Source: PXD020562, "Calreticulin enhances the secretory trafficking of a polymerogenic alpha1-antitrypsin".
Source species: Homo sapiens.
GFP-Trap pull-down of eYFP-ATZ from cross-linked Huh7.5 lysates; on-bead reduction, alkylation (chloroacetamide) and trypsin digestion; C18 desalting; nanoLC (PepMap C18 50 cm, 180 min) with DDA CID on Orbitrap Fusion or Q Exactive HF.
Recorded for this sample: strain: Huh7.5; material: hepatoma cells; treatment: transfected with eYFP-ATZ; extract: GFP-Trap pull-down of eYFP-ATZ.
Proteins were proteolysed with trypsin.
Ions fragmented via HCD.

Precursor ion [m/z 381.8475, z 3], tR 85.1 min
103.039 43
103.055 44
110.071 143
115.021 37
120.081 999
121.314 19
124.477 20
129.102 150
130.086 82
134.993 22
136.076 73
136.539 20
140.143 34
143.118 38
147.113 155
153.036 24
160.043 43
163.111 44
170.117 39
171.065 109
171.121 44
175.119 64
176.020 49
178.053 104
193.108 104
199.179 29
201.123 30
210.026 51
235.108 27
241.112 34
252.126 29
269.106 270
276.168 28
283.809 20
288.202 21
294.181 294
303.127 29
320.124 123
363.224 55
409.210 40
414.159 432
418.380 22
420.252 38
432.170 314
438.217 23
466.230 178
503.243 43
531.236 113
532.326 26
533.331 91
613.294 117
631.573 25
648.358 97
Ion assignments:
147.113	y1 +K
294.181	y2 +F
409.210	y3 +D
466.230	y4 +G
613.294	y5 +F
438.217	y7^2 +YV
269.106	b2 +HM
432.170	b3 +Y
531.236	b4 +V
129.102	y1-18
130.086	y1-17
276.168	y2-18
414.159	b3-18
241.112	a2
503.243	a4
320.124	internal-FGD
110.071	imm H
120.081	imm F
136.076	imm Y
Interpretation: HMYVFGDFK, probability 0.99
Chemical formula: C55H74N12O13S
Mass error: -1.1 ppm
Cleavages seen: 7 of 8
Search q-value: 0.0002
Measured neutral mass: 1142.521 Da
Order not shown by the fragments: H1-M2